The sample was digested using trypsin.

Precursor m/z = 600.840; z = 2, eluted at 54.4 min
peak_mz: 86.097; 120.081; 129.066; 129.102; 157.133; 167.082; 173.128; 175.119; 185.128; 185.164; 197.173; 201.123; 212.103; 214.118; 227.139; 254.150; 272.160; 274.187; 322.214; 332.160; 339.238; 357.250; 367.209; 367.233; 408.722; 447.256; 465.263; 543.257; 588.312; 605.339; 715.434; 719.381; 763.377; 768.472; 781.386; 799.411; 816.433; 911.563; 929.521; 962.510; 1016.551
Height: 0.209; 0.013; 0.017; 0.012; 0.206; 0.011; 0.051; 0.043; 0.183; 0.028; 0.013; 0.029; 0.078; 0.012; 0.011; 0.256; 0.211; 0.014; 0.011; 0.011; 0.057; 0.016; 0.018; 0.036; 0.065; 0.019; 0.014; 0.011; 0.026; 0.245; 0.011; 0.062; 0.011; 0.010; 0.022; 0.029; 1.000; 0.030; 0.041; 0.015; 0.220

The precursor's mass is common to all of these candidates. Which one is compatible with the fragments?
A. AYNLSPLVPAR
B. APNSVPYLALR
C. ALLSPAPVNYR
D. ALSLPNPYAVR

Answer: D
Matched b and y ions stand at 1 for A, 1 for B, 6 for C and 11 for D.

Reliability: 0.99
Explained peaks:
- 86.097: Imm-L/I
- 157.133: a2
- 173.128: internal-LS-28
- 175.119: y1
- 185.128: b2
- 201.123: internal-LS
- 212.103: internal-PN
- 254.150: b3-18
- 272.160: b3
- 274.187: y2
- 332.160: internal-PYA
- 367.233: b4-18
- 408.722: y7^2+
- 465.263: y8^2+
- 543.257: internal-PNPYA
- 588.312: y5-17
- 605.339: y5
- 719.381: y6
- 799.411: y7-17
- 816.433: y7
- 929.521: y8
- 1016.551: y9